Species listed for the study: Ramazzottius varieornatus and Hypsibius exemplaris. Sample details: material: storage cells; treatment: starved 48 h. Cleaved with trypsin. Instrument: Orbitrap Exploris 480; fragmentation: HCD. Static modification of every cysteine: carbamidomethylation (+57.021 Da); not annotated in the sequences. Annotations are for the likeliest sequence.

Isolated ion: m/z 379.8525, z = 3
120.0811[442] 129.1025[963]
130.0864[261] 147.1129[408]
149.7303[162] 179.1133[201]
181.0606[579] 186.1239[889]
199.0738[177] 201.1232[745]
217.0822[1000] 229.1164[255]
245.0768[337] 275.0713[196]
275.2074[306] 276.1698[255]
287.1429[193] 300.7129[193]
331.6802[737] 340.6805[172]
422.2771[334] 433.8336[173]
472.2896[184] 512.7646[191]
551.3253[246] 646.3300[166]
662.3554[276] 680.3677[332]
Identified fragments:
mz,ion
217.0822,a2
129.1025,y1-H2O
201.1232,int(VE-CO)
331.6802,y5-H2O++
120.0811,immonium F
147.1129,y1
245.0768,b2
422.2771,y3
680.3677,y5
275.2074,y2
662.3554,y5-H2O
130.0864,y1-NH3
276.1698,int(FK)
229.1164,int(VE)
551.3253,y4
340.6805,y5++
Top hit: DENVEEFKK
Match probability: 99%
Modifications: none
Elemental formula: C49H76N12O19
Precursor error: +0.6 ppm
Backbone bonds with an ion: 6 of 8
Protein match: Secretory-abundant heat soluble protein 2 (SAHS2, J7MAN2)
Protein positions: 47-55
Organism: Ramazzottius varieornatus
Observed mass: 1136.536 Da
Residues the ladder does not order: D1-E2, N3-V4